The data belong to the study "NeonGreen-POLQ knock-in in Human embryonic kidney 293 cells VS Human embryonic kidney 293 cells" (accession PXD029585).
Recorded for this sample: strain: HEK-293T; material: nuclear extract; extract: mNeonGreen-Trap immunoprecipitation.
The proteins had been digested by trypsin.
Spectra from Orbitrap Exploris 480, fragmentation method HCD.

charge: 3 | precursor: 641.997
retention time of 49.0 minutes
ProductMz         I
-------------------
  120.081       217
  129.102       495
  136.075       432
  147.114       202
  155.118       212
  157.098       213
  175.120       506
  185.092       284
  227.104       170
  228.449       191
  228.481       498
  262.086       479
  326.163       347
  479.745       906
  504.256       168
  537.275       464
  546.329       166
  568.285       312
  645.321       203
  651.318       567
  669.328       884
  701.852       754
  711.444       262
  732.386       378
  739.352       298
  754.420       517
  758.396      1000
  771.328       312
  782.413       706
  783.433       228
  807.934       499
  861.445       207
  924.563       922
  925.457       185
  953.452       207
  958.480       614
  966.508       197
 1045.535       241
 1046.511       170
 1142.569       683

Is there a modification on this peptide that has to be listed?
No, nothing to report.

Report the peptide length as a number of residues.
It has 19 residues.

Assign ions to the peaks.
129.10: y(1)-H2O | 147.11: y(1) | 157.10: internal-PS-CO | 185.09: internal-PS | 227.10: internal-PE | 326.16: b(6)-H2O²⁺ | 479.75: y(10)²⁺ | 546.33: y(6) | 568.29: b(5) | 651.32: b(6)-H2O | 669.33: b(6) | 732.39: y(8) | 754.42: a(7) | 782.41: b(7) | 861.45: y(9) | 958.48: y(10) | 966.51: b(9) | 1045.54: y(11) | 1046.51: b(10)-NH3 | 1142.57: y(12)

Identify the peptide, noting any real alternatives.
DRAPQTLPSPEADALAGSK, 0.99